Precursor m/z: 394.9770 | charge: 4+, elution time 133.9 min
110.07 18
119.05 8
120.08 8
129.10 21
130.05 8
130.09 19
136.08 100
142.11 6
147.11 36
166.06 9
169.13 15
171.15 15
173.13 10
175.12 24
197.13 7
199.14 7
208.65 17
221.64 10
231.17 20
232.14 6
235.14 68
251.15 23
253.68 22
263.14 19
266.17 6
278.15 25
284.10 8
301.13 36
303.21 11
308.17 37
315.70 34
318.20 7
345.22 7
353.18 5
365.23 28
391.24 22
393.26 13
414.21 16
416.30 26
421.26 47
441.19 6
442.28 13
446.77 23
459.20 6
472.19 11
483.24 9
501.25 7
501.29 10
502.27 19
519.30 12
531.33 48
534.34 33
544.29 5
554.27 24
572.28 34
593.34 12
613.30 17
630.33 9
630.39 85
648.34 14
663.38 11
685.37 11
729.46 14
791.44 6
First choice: YHISALYVVDLKR [0.99]
Mods: none
Calculated monoisotopic mass: 1575.8773 Da
Error: +1.0 ppm
Matched intensity: 54%
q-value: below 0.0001
Source protein: UDP-glucose:glycoprotein glucosyltransferase (Uggt, Q09332)
Organism: Drosophila melanogaster
Precursor neutral mass: 1575.879 Da
Ions assigned:
110.07 18 imm. H
119.05 8 unassigned
120.08 8 unassigned
129.10 21 unassigned
130.05 8 unassigned
130.09 19 unassigned
136.08 100 imm. Y
142.11 6 unassigned
147.11 36 unassigned
166.06 9 unassigned
169.13 15 unassigned
171.15 15 int(VV-CO)
173.13 10 unassigned
175.12 24 y1
197.13 7 unassigned
199.14 7 int(VV)
208.65 17 y3 2+
221.64 10 unassigned
231.17 20 unassigned
232.14 6 unassigned
235.14 68 int(YV-CO)
251.15 23 unassigned
253.68 22 unassigned
263.14 19 int(YV)
266.17 6 y4 2+
278.15 25 unassigned
284.10 8 unassigned
301.13 36 b2
303.21 11 y2
308.17 37 unassigned
315.70 34 y5 2+
318.20 7 unassigned
345.22 7 unassigned
353.18 5 unassigned
365.23 28 y6 2+
391.24 22 unassigned
393.26 13 unassigned
414.21 16 b3
416.30 26 y3
421.26 47 unassigned
441.19 6 unassigned
442.28 13 unassigned
446.77 23 y7 2+
459.20 6 unassigned
472.19 11 unassigned
483.24 9 b4-H2O
501.25 7 b4
501.29 10 unassigned
502.27 19 unassigned
519.30 12 unassigned
531.33 48 y4
534.34 33 unassigned
544.29 5 a5
554.27 24 b5-H2O
572.28 34 b5
593.34 12 unassigned
613.30 17 unassigned
630.33 9 unassigned
630.39 85 y5
648.34 14 unassigned
663.38 11 unassigned
685.37 11 b6
729.46 14 y6
791.44 6 unassigned
Probable second peptide in the scan: IHGILEQIMK, 3+, precursor 394.56. Ions: y1 at 147.11; b2 at 251.15; y2 at 278.15; b3 at 308.17; y3 at 391.24; b4 at 421.26; y4 at 519.30; b5 at 534.34; y5 at 648.34; b6 at 663.38; b7 at 791.44

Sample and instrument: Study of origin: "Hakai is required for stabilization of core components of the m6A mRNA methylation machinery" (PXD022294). Sample origin: Drosophila melanogaster. The enzyme used for digestion was trypsin. Spectra were recorded on Q Exactive Plus using HCD fragmentation.